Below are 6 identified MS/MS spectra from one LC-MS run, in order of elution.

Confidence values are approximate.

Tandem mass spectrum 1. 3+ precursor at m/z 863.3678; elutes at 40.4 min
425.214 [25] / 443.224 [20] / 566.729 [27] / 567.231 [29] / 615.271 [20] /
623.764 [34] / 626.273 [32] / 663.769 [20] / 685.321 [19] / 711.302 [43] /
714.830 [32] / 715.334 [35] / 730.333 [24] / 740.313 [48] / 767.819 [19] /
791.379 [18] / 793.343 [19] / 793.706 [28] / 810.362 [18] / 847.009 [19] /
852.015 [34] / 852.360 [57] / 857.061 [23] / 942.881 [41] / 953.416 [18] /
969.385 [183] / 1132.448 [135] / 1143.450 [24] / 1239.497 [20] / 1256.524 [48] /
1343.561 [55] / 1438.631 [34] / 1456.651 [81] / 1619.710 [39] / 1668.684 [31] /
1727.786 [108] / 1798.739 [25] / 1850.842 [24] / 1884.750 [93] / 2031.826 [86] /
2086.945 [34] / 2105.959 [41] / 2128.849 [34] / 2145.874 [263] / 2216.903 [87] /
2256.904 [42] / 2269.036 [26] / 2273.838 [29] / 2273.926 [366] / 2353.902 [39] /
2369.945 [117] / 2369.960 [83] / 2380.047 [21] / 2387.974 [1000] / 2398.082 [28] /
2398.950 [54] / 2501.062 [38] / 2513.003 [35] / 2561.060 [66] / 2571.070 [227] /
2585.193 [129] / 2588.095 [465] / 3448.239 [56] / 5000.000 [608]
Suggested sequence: SINGANFSEHDGNLYDNNC(+57.02)YQR - almost certain
Monoisotopic mass: 2587.0782 Da
Interpreted peaks: y4 626.273 | y5 740.313 | y7 969.385 | y8 1132.448 | y8(2+) 566.729 | y13 1668.684 | y15 1884.750 | y15(2+) 942.881 | y16 2031.826 | y17 2145.874 | y18 2216.903 | y19 2273.926 | y20 2387.974 | y21 2501.062 | b5 443.224 | b8 791.379 | b12(2+) 615.271 | b13 1343.561 | b14 1456.651 | b15 1619.710 | b15(2+) 810.362 | b20(2+) 1143.450 | y17-NH3 2128.849 | y19-NH3 2256.904 | y20-H2O 2369.960 | b5-H2O 425.214 | b13-NH3(2+) 663.769 | b14-H2O 1438.631 | prec 2588.095 | y8(2+)+i 567.231

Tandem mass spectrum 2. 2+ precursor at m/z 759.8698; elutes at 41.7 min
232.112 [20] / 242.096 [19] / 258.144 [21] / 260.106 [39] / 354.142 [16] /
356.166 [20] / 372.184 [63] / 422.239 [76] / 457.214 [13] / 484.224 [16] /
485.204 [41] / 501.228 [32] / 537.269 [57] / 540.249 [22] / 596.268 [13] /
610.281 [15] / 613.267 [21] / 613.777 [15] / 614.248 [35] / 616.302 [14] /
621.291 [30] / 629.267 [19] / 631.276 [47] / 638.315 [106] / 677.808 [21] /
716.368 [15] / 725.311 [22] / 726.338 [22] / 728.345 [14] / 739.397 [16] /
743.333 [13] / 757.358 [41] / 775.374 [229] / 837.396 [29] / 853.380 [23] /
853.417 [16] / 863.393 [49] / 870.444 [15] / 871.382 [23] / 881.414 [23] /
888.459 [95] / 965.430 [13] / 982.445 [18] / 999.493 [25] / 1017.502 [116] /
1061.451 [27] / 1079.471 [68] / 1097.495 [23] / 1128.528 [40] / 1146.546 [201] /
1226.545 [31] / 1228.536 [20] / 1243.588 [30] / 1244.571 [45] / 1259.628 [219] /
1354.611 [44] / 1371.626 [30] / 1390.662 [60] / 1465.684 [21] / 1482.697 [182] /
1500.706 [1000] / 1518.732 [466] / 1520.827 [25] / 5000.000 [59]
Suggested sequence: QMIEELHTDFQK - almost certain
Monoisotopic mass: 1517.7184 Da
Interpreted peaks: y3 422.239 | y4 537.269 | y5 638.315 | y6 775.374 | y7 888.459 | y8 1017.502 | y9 1146.546 | y10 1259.628 | y11 1390.662 | b2 260.106 | b5 631.276 | b7 881.414 | b9 1097.495 | b10 1244.571 | y2-NH3 258.144 | y5-NH3 621.291 | y6-H2O 757.358 | y7-H2O 870.444 | y8-H2O 999.493 | y9-H2O 1128.528 | b2-H2O 242.096 | b3-NH3 356.166 | b4-H2O 484.224 | b4-NH3 485.204 | b5-H2O 613.267 | b5-NH3 614.248 | b9-H2O(2+) 540.249 | b10-H2O 1226.545 | b10-H2O(2+) 613.777 | b11-H2O 1354.611 | b11-H2O(2+) 677.808 | a2 232.112 | prec 1518.732 | internal HTD 354.142

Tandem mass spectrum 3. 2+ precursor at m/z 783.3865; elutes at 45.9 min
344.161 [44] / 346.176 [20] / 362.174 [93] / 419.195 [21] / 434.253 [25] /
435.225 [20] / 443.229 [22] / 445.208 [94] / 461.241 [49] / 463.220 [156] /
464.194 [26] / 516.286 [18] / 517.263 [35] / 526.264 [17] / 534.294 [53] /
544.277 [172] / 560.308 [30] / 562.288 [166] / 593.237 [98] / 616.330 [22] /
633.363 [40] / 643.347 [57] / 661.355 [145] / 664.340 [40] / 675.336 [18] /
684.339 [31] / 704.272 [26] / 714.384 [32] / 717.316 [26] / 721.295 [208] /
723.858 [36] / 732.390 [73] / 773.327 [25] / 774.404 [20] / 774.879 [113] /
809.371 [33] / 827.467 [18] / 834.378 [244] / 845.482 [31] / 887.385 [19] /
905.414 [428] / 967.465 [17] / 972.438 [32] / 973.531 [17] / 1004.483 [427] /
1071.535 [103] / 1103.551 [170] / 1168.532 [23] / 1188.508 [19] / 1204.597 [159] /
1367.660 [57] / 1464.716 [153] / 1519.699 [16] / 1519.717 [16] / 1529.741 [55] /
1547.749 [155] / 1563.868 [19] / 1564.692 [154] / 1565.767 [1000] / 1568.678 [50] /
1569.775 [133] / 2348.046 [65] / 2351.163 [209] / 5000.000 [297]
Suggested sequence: TPYTVVALQEC(+57.02)ER - almost certain
Monoisotopic mass: 1564.7555 Da
Interpreted peaks: y3 464.194 | y4 593.237 | y5 721.295 | y6 834.378 | y7 905.414 | y8 1004.483 | y9 1103.551 | y10 1204.597 | y11 1367.660 | y11(2+) 684.339 | y12 1464.716 | b3 362.174 | b4 463.220 | b5 562.288 | b6 661.355 | b7 732.390 | b8 845.482 | b9 973.531 | y5-NH3 704.272 | y11-H2O(2+) 675.336 | y12-H2O(2+) 723.858 | b3-H2O 344.161 | b4-H2O 445.208 | b5-H2O 544.277 | b6-H2O 643.347 | b7-H2O 714.384 | b8-H2O 827.467 | a4 435.225 | a5 534.294 | a6 633.363 | prec-NH3(2+) 774.879 | prec 1565.767 | internal PYTV 461.241 | internal PYTVV 560.308

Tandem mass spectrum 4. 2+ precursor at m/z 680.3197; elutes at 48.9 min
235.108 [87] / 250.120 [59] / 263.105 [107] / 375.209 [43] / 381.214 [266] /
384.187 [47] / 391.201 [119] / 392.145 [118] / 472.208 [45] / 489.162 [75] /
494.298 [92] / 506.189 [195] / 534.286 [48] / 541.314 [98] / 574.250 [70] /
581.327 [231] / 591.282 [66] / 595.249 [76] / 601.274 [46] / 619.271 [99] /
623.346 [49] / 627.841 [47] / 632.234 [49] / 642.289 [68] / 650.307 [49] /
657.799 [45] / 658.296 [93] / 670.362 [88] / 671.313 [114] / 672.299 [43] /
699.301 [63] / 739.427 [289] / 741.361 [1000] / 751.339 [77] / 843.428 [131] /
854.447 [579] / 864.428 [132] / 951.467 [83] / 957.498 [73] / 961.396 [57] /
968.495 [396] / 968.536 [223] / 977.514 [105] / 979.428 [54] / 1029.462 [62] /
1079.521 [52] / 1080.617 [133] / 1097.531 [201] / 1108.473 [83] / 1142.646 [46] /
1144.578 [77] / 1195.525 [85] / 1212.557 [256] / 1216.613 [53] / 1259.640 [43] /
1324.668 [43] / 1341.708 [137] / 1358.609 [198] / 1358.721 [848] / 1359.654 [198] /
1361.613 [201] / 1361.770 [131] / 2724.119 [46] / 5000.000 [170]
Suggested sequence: FDENIC(+57.02)SIYAK - almost certain
Monoisotopic mass: 1358.6177 Da
Interpreted peaks: y3 381.214 | y4 494.298 | y5 581.327 | y6 741.361 | y7 854.447 | y8 968.495 | y9 1097.531 | y10 1212.557 | b2 263.105 | b3 392.145 | b4 506.189 | b5 619.271 | b8 979.428 | y8-NH3 951.467 | y9-H2O 1079.521 | b4-NH3 489.162 | a2 235.108 | a5 591.282 | prec-H2O(2+) 671.313 | internal DENI 472.208

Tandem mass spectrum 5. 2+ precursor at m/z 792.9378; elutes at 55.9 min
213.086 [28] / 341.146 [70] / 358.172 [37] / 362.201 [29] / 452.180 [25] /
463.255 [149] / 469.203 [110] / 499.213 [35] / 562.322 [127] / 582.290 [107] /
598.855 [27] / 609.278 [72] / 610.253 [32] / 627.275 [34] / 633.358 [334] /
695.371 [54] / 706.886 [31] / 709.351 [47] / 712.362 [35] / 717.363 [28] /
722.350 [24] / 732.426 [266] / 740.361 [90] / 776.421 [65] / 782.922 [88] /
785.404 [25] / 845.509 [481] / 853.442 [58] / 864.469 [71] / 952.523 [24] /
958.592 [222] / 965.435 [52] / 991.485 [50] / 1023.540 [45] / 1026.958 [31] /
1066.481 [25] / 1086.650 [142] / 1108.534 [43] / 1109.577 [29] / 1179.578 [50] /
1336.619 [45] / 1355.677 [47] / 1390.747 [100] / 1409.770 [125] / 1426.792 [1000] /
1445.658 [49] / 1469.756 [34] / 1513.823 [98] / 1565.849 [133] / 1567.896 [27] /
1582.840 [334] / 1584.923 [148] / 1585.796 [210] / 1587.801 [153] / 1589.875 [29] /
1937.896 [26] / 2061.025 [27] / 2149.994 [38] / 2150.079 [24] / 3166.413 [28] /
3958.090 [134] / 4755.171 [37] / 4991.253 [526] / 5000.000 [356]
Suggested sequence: ASPDQQILVAVTNTK - almost certain
Monoisotopic mass: 1583.8519 Da
Protein match: Elongator complex protein 1 (EDS130_LOCUS13169, A0A815Q068)
Location: 115-129
Interpreted peaks: y3 362.201 | y4 463.255 | y5 562.322 | y6 633.358 | y7 732.426 | y8 845.509 | y9 958.592 | y10 1086.650 | y13 1426.792 | y14 1513.823 | b5 499.213 | b6 627.275 | b7 740.361 | b8 853.442 | b9 952.523 | b10 1023.540 | y11-H2O(2+) 598.855 | y13-NH3 1409.770 | b6-NH3 610.253 | b7-H2O 722.350 | a7 712.362 | internal PD 213.086 | internal PDQ 341.146 | internal PDQQ 469.203 | internal PDQQI 582.290 | internal PDQQIL 695.371

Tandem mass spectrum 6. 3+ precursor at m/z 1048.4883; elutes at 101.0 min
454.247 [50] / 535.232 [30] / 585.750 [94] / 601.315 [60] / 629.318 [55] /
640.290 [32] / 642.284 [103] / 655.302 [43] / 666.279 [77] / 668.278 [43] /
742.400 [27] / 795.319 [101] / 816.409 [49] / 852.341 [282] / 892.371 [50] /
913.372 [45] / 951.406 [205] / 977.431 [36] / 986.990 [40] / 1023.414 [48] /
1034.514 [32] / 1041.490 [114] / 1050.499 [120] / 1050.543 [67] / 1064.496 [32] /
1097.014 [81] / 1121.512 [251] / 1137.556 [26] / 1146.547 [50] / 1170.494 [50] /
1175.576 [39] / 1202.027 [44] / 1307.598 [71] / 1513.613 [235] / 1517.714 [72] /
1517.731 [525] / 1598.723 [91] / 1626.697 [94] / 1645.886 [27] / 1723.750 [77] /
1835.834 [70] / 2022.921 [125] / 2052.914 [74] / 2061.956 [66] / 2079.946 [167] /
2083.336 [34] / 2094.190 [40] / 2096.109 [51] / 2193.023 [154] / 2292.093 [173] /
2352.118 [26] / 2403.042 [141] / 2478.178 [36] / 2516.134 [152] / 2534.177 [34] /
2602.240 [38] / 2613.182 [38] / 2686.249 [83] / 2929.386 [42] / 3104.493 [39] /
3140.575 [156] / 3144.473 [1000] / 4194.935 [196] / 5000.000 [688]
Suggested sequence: NHYWYQMFIDDLPIWGIVGEMDESGK - almost certain
Monoisotopic mass: 3142.4205 Da
Interpreted peaks: y5 535.232 | y6 666.279 | y7 795.319 | y8 852.341 | y9 951.406 | y10 1064.496 | y11 1121.512 | y12 1307.598 | y14 1517.731 | b6 892.371 | b7 1023.414 | b8 1170.494 | b8(2+) 585.750 | b9(2+) 642.284 | b11 1513.613 | b12 1626.697 | b13 1723.750 | b15 2022.921 | b16 2079.946 | b17 2193.023 | b17(2+) 1097.014 | b18 2292.093 | b18(2+) 1146.547 | b20 2478.178 | b16-H2O 2061.956 | b18-H2O(2+) 1137.556 | internal PIWG 454.247

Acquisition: Origin (species): Adineta vaga. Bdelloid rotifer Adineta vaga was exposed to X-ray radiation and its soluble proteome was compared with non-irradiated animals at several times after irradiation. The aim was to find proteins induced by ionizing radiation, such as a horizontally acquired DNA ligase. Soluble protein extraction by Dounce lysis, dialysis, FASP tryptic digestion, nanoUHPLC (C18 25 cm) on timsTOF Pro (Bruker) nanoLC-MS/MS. The digest was prepared with trypsin. Run on timsTOF Pro.